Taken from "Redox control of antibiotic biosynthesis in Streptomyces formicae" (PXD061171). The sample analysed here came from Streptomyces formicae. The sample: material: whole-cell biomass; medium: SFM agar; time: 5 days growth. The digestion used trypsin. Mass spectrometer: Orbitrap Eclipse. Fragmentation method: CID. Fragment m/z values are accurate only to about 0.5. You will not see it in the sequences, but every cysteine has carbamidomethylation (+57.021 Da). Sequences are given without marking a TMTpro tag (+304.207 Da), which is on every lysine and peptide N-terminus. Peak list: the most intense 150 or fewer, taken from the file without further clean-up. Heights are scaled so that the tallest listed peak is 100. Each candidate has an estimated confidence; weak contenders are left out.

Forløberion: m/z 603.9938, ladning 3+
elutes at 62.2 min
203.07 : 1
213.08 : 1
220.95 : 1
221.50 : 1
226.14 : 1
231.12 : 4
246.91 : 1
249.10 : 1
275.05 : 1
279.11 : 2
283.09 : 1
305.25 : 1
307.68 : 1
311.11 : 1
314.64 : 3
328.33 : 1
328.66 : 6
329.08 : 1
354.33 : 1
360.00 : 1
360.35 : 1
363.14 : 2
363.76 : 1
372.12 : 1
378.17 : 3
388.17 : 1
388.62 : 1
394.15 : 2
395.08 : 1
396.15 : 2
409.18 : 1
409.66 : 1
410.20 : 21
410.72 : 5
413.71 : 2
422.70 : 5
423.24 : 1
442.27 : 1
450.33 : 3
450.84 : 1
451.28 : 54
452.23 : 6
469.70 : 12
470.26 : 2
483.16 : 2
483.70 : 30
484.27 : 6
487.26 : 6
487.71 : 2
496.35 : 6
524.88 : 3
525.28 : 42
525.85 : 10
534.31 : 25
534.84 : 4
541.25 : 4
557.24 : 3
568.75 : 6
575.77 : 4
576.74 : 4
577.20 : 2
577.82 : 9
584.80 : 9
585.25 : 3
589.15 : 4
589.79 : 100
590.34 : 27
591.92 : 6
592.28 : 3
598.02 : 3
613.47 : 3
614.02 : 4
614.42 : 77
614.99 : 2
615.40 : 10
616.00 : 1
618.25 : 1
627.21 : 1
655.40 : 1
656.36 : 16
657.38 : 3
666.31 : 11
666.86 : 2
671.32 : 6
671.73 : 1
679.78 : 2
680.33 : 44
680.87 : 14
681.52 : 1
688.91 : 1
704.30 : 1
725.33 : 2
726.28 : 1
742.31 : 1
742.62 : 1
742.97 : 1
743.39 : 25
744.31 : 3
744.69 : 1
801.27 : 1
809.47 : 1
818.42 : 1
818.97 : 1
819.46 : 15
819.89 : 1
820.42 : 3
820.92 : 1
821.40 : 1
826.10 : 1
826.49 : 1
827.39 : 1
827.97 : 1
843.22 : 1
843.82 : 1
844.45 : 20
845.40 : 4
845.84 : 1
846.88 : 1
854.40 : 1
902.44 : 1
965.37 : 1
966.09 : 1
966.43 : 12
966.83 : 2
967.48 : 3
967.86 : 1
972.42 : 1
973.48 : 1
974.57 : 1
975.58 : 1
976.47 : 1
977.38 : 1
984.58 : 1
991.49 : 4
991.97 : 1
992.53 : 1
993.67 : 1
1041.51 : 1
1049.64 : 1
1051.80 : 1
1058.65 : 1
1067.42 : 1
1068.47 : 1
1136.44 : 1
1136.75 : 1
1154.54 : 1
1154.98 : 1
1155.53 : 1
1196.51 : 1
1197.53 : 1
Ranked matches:
1. HDVYFTEYK (0.99)
PTMs: only the fixed ones
Elemental formula: C73[13C]14H126N14[15N]4O23
Calculated monoisotopic mass: 1808.9594 Da
Mass error: +0.1 ppm
Matched intensity: 69%
Backbone bonds with an ion: 7 of 8
Taxon: Streptomyces formicae
Observed mass: 1808.960 Da
Stretches of unproven order: H1-D2
Matched peaks: b3²⁺ (328.66), b4²⁺ (410.20), y4-H2O²⁺ (413.71), y4²⁺ (422.70), y1 (451.28), y1 iso1 (452.23), b5²⁺ (483.70), y5-H2O²⁺ (487.26), y5²⁺ (496.35), b6-H2O²⁺ (525.28), b6²⁺ (534.31), b2 (557.24), y6²⁺ (577.82), b7-H2O²⁺ (589.79), y2 (614.42), b3 (656.36), b3 iso1 (657.38), b8-H2O²⁺ (671.32), b8²⁺ (680.33), y3 (743.39), y3 iso1 (744.31), b4 (819.46), y4 (844.45), y4 iso1 (845.40), b5 (966.43), y5 (991.49)